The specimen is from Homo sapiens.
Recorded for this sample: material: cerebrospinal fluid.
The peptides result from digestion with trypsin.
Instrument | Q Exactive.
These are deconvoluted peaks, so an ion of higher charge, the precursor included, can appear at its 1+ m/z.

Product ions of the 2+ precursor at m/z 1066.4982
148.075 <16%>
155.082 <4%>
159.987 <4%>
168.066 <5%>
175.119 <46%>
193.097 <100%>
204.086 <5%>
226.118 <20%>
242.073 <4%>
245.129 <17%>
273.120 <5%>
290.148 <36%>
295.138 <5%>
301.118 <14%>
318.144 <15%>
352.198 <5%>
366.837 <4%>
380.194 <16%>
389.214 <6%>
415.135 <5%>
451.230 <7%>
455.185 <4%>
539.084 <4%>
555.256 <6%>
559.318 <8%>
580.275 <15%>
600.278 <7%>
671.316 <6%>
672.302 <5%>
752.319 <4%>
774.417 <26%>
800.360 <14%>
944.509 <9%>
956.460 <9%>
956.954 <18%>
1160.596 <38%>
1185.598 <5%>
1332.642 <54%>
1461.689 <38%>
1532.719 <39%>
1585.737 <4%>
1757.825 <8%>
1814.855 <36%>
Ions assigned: PG internal (155.082), y1 (175.119), a1 (193.097), PQ internal (226.118), y2-17 (273.120), y2 (290.148), b2 (318.144), PGPQ internal (380.194), y3 (389.214), PGPQA internal (451.230), y5 (559.318), PGPQAE internal (580.275), b5 (600.278), b6 (671.316), y7 (774.417), b7 (800.360), y9 (944.509), y19(2+) (956.460), y19(2+) isotope (956.954), y11 (1160.596), y13 (1332.642), y14 (1461.689), y15 (1532.719), y17 (1757.825), y18 (1814.855)
Likeliest peptide: (+57.02)-YPGPQAEGDSEGLSQGLVDR
Est. probability: 0.65
Observed mass: 2130.982 Da